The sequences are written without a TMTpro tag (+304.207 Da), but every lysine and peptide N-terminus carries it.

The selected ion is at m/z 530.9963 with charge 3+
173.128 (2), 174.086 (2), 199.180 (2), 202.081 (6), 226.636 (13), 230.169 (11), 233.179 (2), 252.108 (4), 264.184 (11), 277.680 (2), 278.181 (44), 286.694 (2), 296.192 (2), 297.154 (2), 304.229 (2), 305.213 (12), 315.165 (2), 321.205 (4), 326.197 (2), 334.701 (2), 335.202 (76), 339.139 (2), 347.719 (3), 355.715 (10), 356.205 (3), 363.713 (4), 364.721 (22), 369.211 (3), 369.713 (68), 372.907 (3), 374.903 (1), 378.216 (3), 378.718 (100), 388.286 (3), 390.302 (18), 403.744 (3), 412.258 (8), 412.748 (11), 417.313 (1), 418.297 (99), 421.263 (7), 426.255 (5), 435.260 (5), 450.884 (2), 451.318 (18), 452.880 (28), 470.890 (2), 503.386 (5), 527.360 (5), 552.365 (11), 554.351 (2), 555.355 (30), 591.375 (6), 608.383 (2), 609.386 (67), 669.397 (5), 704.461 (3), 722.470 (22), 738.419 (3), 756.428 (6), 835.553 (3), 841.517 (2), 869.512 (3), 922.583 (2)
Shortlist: {"LHNSLIGTK": 0.99}
PTMs: only the fixed ones | Molecular formula: C59[13C]14H125N15[15N]4O19 | Precursor error: -5.0 ppm | Matched intensity: 78% | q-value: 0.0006
Fragment matches:
y1	451.318
y2	552.365
y3	609.386
y4	722.470
y5	835.553
y6	922.583
b1	418.297
b2	555.355
b2++	278.181
b3	669.397
b3++	335.202
b4	756.428
b4++	378.718
b5	869.512
b5++	435.260
y3-H2O	591.375
y3-H2O++	296.192
y4-H2O	704.461
b3-H2O++	326.197
b4-H2O	738.419
b4-H2O++	369.713
b5-H2O++	426.255
a1	390.302
a2	527.360
a5	841.517
NS-CO internal	174.086
NS internal	202.081
HN internal	252.108
NSL-H2O internal	297.154
NSL internal	315.165
HNS internal	339.139
cleaved tag	305.213

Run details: The specimen is from Mus musculus. Sample details: material: tibialis anterior muscle; fraction: 30. Digestion was done with trypsin. Mass spectrometer: Orbitrap Exploris 480. Fragmentation method: HCD.